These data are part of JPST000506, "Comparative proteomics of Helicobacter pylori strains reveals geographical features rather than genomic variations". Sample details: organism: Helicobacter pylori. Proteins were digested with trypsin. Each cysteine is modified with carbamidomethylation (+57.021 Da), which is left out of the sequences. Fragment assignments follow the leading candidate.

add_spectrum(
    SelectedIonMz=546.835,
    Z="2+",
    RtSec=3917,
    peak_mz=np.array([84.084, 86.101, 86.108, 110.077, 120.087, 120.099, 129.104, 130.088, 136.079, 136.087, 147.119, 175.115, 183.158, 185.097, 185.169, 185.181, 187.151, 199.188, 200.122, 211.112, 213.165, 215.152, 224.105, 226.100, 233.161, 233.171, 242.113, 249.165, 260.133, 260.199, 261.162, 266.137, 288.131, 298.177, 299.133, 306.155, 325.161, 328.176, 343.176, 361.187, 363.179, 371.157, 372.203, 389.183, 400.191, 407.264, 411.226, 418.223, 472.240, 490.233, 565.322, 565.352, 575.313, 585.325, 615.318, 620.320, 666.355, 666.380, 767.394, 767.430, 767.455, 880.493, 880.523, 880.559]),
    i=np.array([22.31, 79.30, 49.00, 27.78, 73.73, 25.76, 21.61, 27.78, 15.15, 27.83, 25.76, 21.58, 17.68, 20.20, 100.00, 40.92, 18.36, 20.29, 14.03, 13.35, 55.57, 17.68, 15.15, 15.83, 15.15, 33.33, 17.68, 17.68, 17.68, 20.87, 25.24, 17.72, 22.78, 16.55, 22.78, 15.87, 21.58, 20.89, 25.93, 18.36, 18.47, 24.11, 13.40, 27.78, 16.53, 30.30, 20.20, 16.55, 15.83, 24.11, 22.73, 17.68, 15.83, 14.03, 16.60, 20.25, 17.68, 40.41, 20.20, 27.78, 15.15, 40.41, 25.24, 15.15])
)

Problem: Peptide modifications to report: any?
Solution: None to report.

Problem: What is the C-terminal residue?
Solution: K, lysine.

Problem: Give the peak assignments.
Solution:
mz,ion
260.199,y2 +LK
407.264,y3 +F
565.322,y5 +GT
666.380,y6 +T
767.430,y7 +T
880.523,y8 +I
213.165,b2 +VI
129.104,y1-H2O
130.088,y1-NH3
185.169,a2

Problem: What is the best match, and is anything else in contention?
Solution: VIITTGTFLK
Reliability: 99%